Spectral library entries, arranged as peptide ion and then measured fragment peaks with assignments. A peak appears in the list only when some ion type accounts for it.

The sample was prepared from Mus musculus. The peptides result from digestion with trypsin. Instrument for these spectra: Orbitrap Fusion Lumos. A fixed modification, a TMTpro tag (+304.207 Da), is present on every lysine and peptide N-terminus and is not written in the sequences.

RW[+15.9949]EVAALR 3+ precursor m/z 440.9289
[112.087,95] <Imm-R-NH3>;
[158.092,264] <y1-NH3>;
[175.119,1000] <y1>;
[185.128,49] <internal AL>;
[242.149,44] <internal VAA>;
[271.176,240] <y2-NH3>;
[288.203,84] <y2>;
[304.128,41] <internal W[+15.9949]E-CO>;
[305.214,171] <whole tag>;
[332.124,124] <internal W[+15.9949]E>;
[342.213,95] <y3-NH3>;
[359.239,166] <y3>;
[413.249,36] <y4-NH3>;
[430.276,590] <y4>;
[431.191,40] <internal W[+15.9949]EV>;
[529.344,505] <y5>;
[640.376,101] <y6-H2O>;
[646.362,299] <b2-NH3>;
[658.387,340] <y6>;
[764.437,111] <a3>;
[775.403,240] <b3-NH3>;
[792.431,191] <b3>;
[842.451,65] <y7-H2O>;
[860.459,617] <y7>;
[863.504,54] <a4>;
[891.498,110] <b4>;
[934.542,91] <a5>;
[962.536,380] <b5>;
[1005.579,167] <a6>;
[1033.572,333] <b6>
Confidence: strong

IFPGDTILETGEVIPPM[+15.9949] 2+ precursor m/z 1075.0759
[166.053,63] <y1>;
[199.108,105] <y2-CH4SO>;
[245.095,52] <y2-H2O>;
[263.106,441] <y2>;
[270.109,25] <internal PGD>;
[288.119,23] <internal ETG>;
[296.161,339] <y3-CH4SO>;
[305.214,77] <whole tag>;
[342.148,35] <y3-H2O>;
[360.159,1000] <y3>;
[371.156,19] <internal PGDT>;
[390.304,60] <a1>;
[418.299,203] <b1>;
[473.243,20] <y4>;
[484.241,16] <internal PGDTI>;
[537.372,20] <a2>;
[565.368,238] <b2>;
[597.325,17] <internal PGDTIL>;
[719.441,17] <b4>;
[834.468,117] <b5>;
[917.506,64] <b6-H2O>;
[935.516,147] <b6>;
[1020.606,20] <a7>;
[1030.590,66] <b7-H2O>;
[1048.599,133] <b7>;
[1161.684,65] <b8>;
[1290.728,45] <b9>;
[1577.838,30] <b12>;
[1676.907,15] <b13>
Confidence: strong

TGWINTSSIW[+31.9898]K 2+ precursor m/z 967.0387
[305.215,828] <whole tag>;
[378.266,192] <a1>;
[406.263,732] <b1>;
[451.321,990] <y1>;
[463.285,821] <b2>;
[621.369,877] <a3>;
[649.364,988] <b3>;
[652.359,330] <y2-NH3>;
[669.389,796] <y2>;
[734.452,300] <a4>;
[762.449,1000] <b4>;
[782.474,246] <y3>;
[869.507,438] <y4>;
[876.489,443] <b5>;
[956.537,467] <y5>;
[958.524,191] <precursor-NH3²⁺>;
[977.540,241] <b6>;
[1057.582,460] <y6>;
[1064.562,218] <b7>;
[1151.609,260] <b8>;
[1154.605,159] <y7-NH3>;
[1171.628,758] <y7>;
[1284.710,287] <y8>;
[1482.757,238] <b10>;
[1527.815,194] <y10>
Confidence: strong

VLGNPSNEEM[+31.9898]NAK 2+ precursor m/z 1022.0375
[305.214,504] <whole tag>;
[376.287,486] <a1>;
[404.283,1000] <b1>;
[428.177,47] <internal PSNE>;
[451.319,468] <y1>;
[517.366,431] <b2>;
[522.356,204] <y2>;
[574.388,314] <b3>;
[636.399,184] <y3>;
[660.435,192] <a4>;
[688.431,771] <b4>;
[785.487,69] <b5>;
[799.431,173] <y4>;
[872.517,102] <b6>;
[928.471,199] <y5>;
[986.554,55] <b7>;
[1013.523,95] <precursor-NH3²⁺>;
[1039.506,71] <y6-H2O>;
[1057.518,102] <y6>;
[1115.606,83] <b8>;
[1154.529,76] <y7-NH3>;
[1171.553,163] <y7>;
[1244.645,85] <b9>;
[1258.588,78] <y8>;
[1338.620,94] <y9-NH3>;
[1355.640,617] <y9>;
[1452.666,47] <y10-NH3>;
[1526.707,171] <y11>;
[1575.723,41] <b12-NH3>;
[1592.747,49] <b12>;
[1639.792,164] <y12>
Confidence: strong